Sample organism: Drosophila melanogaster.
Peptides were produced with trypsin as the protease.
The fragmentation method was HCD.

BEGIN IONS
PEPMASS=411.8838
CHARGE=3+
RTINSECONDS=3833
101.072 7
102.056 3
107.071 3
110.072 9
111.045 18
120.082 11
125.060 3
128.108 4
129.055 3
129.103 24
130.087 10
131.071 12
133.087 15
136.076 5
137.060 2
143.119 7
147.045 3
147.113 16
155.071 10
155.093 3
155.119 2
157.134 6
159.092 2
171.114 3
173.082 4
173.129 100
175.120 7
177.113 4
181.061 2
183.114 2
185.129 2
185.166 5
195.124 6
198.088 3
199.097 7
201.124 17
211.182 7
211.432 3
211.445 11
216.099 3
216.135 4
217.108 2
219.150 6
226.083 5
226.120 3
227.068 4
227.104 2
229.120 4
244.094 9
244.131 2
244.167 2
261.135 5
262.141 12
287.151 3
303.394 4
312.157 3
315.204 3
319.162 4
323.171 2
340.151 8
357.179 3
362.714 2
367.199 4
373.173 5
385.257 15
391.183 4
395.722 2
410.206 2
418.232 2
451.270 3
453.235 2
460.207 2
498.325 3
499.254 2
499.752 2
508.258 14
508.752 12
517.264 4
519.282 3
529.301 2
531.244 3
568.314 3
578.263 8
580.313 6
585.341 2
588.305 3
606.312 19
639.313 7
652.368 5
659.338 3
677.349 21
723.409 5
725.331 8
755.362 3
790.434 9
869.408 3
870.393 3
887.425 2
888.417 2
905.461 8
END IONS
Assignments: y1 147.113 | y2 262.141 | y3 391.183 | y4 519.282 | y5 606.312 | y6 677.349 | y7 790.434 | y7(2+) 395.722 | y8 905.461 | y8(2+) 453.235 | y9(2+) 517.264 | b2 201.124 | y1-H2O 129.103 | y1-NH3 130.087 | y2-H2O 244.131 | y3-H2O 373.173 | y5-H2O 588.305 | y6-H2O 659.338 | y9-H2O(2+) 508.258 | y9-NH3(2+) 508.752 | b2-H2O 183.114 | b3-NH3 312.157 | a2 173.129 | LA-CO internal 157.134 | LA internal 185.129 | QD-CO internal 216.099 | SK internal 216.135 | DL internal 229.120 | QD internal 244.094 | LQD internal 357.179 | SKED internal 460.207 | imm(Q) 101.072 | imm(E) 102.056
Possible sequences:
1) SLQDLASKEDK - confident, 99%
Calculated monoisotopic mass: 1232.6248 Da
Intensity explained: 51%
Bonds covered: 9 of 10
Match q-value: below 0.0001
Protein's organism: Drosophila melanogaster
Observed mass: 1232.630 Da